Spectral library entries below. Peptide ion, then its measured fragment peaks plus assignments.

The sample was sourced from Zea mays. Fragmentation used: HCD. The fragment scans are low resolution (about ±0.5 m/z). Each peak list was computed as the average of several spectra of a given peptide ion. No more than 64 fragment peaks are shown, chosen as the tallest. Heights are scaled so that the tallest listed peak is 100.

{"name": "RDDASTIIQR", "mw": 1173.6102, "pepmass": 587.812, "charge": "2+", "peak_list": [[175.08, 100, "y1"], [788.43, 55, "y7"], [915.41, 51], [759.27, 34, "b7"], [903.41, 25, "y8"], [916.37, 24], [1000.42, 22, "b9"], [975.44, 21], [1018.43, 20, "y9"], [561.30, 15], [761.30, 13]]}
Estimated probability: 99%

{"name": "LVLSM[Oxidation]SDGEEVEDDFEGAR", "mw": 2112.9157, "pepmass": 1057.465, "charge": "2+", "peak_list": [[938.51, 100, "y8"], [1352.69, 82, "y12"], [213.24, 78, "b2"], [1166.55, 76, "y10"], [694.40, 75, "y6"], [1554.73, 73, "y14"], [185.17, 72, "a2"], [579.36, 67, "y5"], [1037.57, 66, "y9"], [1353.70, 57, "y12 M+1"], [1555.73, 56, "y14 M+1"], [809.43, 55, "y7"], [303.19, 51, "y3"], [939.49, 51, "y8 M+1"], [1167.69, 38, "y10 M+1"], [1467.67, 35, "y13"], [235.06, 34], [953.43, 32], [1468.63, 31, "y13 M+1"], [135.98, 28], [1038.55, 28, "y9 M+1"], [810.39, 27, "y7 M+1"], [432.33, 25, "y4"], [186.23, 24], [175.22, 24, "y1"], [1295.66, 23, "y11"], [129.38, 22], [1017.61, 22], [479.30, 20], [1148.69, 19], [695.48, 18, "y6 M+1"], [348.22, 18], [417.28, 18], [1077.43, 17, "b10"], [451.22, 17], [284.34, 17], [201.21, 17], [1788.81, 16, "y16"], [605.31, 16], [1354.76, 16], [1725.94, 15], [153.16, 15], [867.47, 15], [1724.73, 15], [1115.82, 15], [580.40, 15, "y5 M+1"], [1039.53, 14], [951.37, 14], [300.20, 14], [413.37, 14, "b4"], [919.54, 13], [682.31, 13], [298.24, 13, "a3"], [272.16, 13], [461.34, 13], [550.42, 13], [820.39, 13], [302.10, 13], [433.24, 13], [739.60, 13], [896.37, 13], [1013.56, 13], [429.35, 12], [326.30, 12, "b3"]]}
Estimated probability: 99%

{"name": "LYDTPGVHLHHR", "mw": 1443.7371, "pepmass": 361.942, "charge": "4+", "peak_list": [[136.05, 100, "imm Y"], [449.31, 31, "y3"], [175.14, 30, "y1"], [562.41, 29, "y4"], [699.48, 19, "y5"], [144.09, 17], [251.17, 16], [312.28, 16, "y2"], [155.10, 15], [350.29, 14, "y5^2"], [476.72, 13, "y8^2"], [249.20, 12, "a2"], [294.21, 10, "y2-H2O"], [233.16, 10], [428.48, 10, "y7^2"], [137.06, 8], [189.16, 8], [370.28, 8], [855.57, 8, "y7"], [295.21, 8], [223.20, 7], [563.37, 7, "y4 M+1"], [279.15, 7], [450.29, 7, "y3 M+1"], [129.60, 7], [700.46, 7, "y5 M+1"], [276.23, 7], [391.28, 6], [207.16, 6], [275.21, 6], [252.17, 6], [147.16, 6], [432.24, 5, "y3-NH3"], [350.91, 5], [171.14, 5], [277.18, 5], [477.36, 4], [128.91, 4], [217.15, 4], [156.22, 4], [371.25, 4], [225.21, 4, "y3^2"], [237.18, 4], [234.20, 4], [158.16, 4, "y1-NH3"], [235.23, 3], [254.21, 3], [313.19, 3], [504.39, 3], [856.59, 3, "y7 M+1"], [545.42, 3, "y4-NH3"], [162.09, 3], [322.28, 3], [278.20, 3], [392.25, 3], [407.29, 3], [389.35, 3], [138.10, 3], [952.60, 3, "y8"], [388.32, 3], [641.45, 3], [318.28, 3], [173.18, 3], [527.38, 3, "y9^2"]]}
Estimated probability: 99%